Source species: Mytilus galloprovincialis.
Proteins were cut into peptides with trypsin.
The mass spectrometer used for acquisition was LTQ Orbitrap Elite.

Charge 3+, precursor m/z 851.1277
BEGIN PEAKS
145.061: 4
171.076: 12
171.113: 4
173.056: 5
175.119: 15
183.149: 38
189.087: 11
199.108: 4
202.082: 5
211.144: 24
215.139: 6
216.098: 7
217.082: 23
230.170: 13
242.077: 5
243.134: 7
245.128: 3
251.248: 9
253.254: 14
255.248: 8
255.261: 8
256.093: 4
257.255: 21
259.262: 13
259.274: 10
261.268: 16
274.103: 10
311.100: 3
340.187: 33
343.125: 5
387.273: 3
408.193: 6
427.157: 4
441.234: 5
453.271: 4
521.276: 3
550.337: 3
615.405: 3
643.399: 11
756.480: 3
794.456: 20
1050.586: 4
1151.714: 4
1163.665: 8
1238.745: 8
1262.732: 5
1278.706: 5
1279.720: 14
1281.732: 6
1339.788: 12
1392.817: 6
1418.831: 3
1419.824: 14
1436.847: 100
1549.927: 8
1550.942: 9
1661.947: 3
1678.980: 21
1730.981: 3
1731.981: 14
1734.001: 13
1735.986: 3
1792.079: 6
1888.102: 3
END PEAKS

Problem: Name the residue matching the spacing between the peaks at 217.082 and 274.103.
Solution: The gap equals 57.021 and corresponds to glycine (G), which has a residue mass of 57.021.

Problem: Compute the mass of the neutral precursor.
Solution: 2550.361 Da, the result of (m/z minus 1.00728) times 3.

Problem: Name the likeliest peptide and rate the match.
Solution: TDGSSNTPIELPTSK[+229.1629]PFYLVR
Confidence: 0.99
Next best: n/a

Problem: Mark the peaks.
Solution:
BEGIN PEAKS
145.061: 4 int GS
171.076: 12 unassigned
171.113: 4 int TP-28
173.056: 5 int DG
175.119: 15 y1
183.149: 38 int PI-28
189.087: 11 a2
199.108: 4 int TP
202.082: 5 int SN
211.144: 24 int PI
215.139: 6 int IE-28
216.098: 7 int NT
217.082: 23 b2
230.170: 13 tag ion
242.077: 5 unassigned
243.134: 7 int IE
245.128: 3 int PF
251.248: 9 unassigned
253.254: 14 unassigned
255.248: 8 unassigned
255.261: 8 unassigned
256.093: 4 b3-18
257.255: 21 unassigned
259.262: 13 unassigned
259.274: 10 unassigned
261.268: 16 unassigned
274.103: 10 b3
311.100: 3 unassigned
340.187: 33 int PIE
343.125: 5 b4-18
387.273: 3 y3
408.193: 6 int PFY
427.157: 4 unassigned
441.234: 5 int TPIE
453.271: 4 int PIEL
521.276: 3 int PFYL
550.337: 3 y4
615.405: 3 unassigned
643.399: 11 int PTSK[+229.1629]
756.480: 3 unassigned
794.456: 20 y6
1050.586: 4 unassigned
1151.714: 4 y7
1163.665: 8 unassigned
1238.745: 8 y8
1262.732: 5 unassigned
1278.706: 5 unassigned
1279.720: 14 unassigned
1281.732: 6 unassigned
1339.788: 12 y9
1392.817: 6 unassigned
1418.831: 3 y10-18
1419.824: 14 y10-17
1436.847: 100 y10
1549.927: 8 y11
1550.942: 9 y11+i
1661.947: 3 y12-17
1678.980: 21 y12
1730.981: 3 unassigned
1731.981: 14 unassigned
1734.001: 13 unassigned
1735.986: 3 unassigned
1792.079: 6 unassigned
1888.102: 3 unassigned
END PEAKS

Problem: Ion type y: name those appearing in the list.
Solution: y1, y3, y4, y6, y7, y8, y9, y10, y11 and y12.